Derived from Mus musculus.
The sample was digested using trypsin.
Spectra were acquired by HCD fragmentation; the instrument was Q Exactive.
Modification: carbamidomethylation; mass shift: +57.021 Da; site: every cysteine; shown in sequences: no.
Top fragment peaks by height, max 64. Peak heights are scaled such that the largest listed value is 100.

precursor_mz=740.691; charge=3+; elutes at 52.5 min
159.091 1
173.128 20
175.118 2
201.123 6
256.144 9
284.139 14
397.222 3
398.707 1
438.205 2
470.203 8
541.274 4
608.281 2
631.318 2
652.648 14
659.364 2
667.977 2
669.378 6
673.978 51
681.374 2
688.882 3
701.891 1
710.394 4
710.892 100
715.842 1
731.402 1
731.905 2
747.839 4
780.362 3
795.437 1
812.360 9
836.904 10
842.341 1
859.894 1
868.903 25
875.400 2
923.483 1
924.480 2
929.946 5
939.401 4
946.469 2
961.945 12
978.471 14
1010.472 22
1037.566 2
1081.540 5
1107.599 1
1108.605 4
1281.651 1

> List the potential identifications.
TVPWLENRVGEPSM(ox)SAM(ox)QR - confident, 99%

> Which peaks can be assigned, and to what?
159.091 imm W, 173.128 a2, 175.118 y1, 201.123 b2, 397.222 PWL internal, 438.205 y8-64^2, 470.203 y8^2, 608.281 y5, 673.978 y17^3, 715.842 y13-64^2, 747.839 y13^2, 780.362 y14-64^2, 812.360 y14^2, 836.904 y15-64^2, 842.341 y7, 859.894 y15-18^2, 868.903 y15^2, 875.400 y8-64, 929.946 y16-64^2, 939.401 y8, 961.945 y16^2, 978.471 y17-64^2, 1010.472 y17^2, 1281.651 b11